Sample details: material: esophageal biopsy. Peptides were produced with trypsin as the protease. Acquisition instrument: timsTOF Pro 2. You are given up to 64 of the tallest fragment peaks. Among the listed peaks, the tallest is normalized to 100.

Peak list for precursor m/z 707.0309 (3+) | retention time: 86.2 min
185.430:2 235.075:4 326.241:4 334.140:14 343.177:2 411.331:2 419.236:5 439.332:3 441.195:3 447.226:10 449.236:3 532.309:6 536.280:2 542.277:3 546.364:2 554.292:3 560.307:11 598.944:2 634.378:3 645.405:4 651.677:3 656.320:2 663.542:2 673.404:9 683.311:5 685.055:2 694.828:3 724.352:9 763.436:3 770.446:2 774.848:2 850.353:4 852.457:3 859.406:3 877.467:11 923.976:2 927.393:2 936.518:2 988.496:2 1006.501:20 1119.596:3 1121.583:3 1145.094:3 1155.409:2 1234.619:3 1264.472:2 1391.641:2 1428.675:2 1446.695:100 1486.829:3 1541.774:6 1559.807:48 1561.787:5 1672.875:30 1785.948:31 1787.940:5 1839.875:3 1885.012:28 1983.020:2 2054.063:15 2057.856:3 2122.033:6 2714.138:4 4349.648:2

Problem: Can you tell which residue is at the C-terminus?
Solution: Lysine, K.

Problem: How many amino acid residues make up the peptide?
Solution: Residue count: 19.

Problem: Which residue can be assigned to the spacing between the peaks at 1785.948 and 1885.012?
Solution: Spacing 99.064 -> valine (V), residue mass 99.068.

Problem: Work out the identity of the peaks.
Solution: 235.075: b2, 334.140: b3, 419.236: a4, 441.195: internal LPDD, 447.226: b4, 546.364: y5, 560.307: b5, 645.405: a6, 673.404: b6, 770.446: b7, 877.467: y8, 988.496: y9-H2O, 1006.501: y9, 1119.596: y10, 1234.619: y11, 1428.675: y13-H2O, 1446.695: y13, 1541.774: y14-H2O, 1559.807: y14, 1672.875: y15, 1785.948: y16, 1885.012: y17

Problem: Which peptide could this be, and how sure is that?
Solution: SM[+15.9949]VILLPDDIEDESTGLKK, 99%

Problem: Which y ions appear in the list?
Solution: y5, y8, y9, y10, y11, y13, y14, y15, y16 and y17.

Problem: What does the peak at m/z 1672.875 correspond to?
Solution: m/z 1672.875 is labelled y15, which refers to the last 15 residues (LLPDDIEDESTGLKK), charge 1+.